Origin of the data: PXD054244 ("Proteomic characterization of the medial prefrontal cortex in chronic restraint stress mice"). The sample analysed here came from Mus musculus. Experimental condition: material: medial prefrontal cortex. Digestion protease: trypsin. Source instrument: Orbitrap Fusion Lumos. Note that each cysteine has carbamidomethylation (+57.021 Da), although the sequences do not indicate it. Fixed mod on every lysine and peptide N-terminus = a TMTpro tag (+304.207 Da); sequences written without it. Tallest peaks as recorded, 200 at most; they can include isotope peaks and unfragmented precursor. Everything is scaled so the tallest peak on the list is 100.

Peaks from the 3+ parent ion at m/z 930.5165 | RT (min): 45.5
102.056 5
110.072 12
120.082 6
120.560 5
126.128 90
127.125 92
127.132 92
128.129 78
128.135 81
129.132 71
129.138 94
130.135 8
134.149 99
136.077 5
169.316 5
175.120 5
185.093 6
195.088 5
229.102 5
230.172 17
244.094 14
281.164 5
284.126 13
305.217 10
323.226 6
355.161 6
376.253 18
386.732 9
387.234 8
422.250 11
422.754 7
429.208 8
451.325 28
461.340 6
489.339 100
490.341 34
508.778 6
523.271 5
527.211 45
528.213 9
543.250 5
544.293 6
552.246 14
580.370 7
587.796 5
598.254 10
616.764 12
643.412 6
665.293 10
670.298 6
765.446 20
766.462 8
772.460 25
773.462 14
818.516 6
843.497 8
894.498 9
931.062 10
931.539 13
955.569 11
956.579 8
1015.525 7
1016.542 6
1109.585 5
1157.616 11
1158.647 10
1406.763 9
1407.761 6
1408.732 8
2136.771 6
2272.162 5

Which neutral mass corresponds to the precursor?
By the relation M = (m/z − 1.00728) × 3, M is 2788.528 Da.

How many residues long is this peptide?
Length: 22 residues.

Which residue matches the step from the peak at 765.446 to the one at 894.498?
gap=129.052; residue=glutamate (E); residue mass=129.043

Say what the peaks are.
451.325 y(1); 580.370 y(2); 765.446 y(4); 894.498 y(5); 1109.585 y(7); 1406.763 y(10); 376.253 b(1); 489.339 b(2); 643.412 b(4); 772.460 b(5); 843.497 b(6); 1015.525 b(8); 1157.616 b(10); 461.340 a(2); 185.093 PS internal; 244.094 AGD internal; 284.126 PGE internal; 355.161 PGEA internal; 527.211 PGEAGD internal; 102.056 immonium E; 305.217 intact tag; 126.128 reporter; 127.125 reporter; 127.132 reporter; 128.129 reporter; 128.135 reporter; 129.132 reporter; 129.138 reporter; 130.135 reporter; 134.149 reporter; 490.341 b(2) isotope; 528.213 PGEAGD internal isotope; 773.462 b(5) isotope; 1407.761 y(10) isotope

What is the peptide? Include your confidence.
AIPGEAGDAAILPSLSQEGQEK
Chance of being right: 99%
Next best: none found